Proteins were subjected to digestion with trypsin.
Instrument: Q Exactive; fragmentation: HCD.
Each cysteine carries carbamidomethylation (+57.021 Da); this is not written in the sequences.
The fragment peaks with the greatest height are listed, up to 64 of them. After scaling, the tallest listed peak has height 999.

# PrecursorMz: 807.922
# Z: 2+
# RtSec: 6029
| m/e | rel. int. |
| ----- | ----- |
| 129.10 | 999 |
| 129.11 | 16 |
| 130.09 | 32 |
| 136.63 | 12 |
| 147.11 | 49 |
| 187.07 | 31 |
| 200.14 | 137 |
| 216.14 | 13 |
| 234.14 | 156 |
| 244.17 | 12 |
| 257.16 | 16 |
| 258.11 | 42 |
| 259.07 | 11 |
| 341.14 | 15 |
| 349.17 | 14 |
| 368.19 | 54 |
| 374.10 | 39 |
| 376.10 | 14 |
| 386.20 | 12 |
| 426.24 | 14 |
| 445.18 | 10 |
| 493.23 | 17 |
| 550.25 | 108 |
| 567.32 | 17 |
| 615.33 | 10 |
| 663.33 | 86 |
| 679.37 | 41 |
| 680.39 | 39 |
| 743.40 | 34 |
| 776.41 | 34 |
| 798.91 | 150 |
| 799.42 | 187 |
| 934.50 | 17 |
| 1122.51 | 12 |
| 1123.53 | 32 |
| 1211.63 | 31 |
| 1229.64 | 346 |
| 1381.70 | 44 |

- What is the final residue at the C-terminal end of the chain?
  Lysine, written K.

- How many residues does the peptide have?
  It has 17 residues.

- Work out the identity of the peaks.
  y(1) +K 147.11
y(2) +S 234.14
y(3) +D 349.17
y(5) +GS 493.23
y(6) +G 550.25
y(7) +L 663.33
y(8) +I 776.41
y(13) 1229.64
y(13)++ 615.33
y(14)++ +K 679.37
y(16)++ +GA 743.40
b(2) +EG 187.07
b(3) +A 258.11
b(4) +K 386.20
b(15) 1381.70
y(1)-H2O 129.10
y(1)-NH3 130.09
y(2)-H2O 216.14
y(13)-H2O 1211.63
b(4)-H2O 368.19
b(10)-H2O 934.50
parent-H2O++ 798.91
int AK 200.14
int GAK 257.16
int PGGE 341.14
int PGGELI 567.32
parent-H2O++ iso1 799.42

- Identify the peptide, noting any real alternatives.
  1. EGAKPGGELILGGSDSK (confidence 0.99)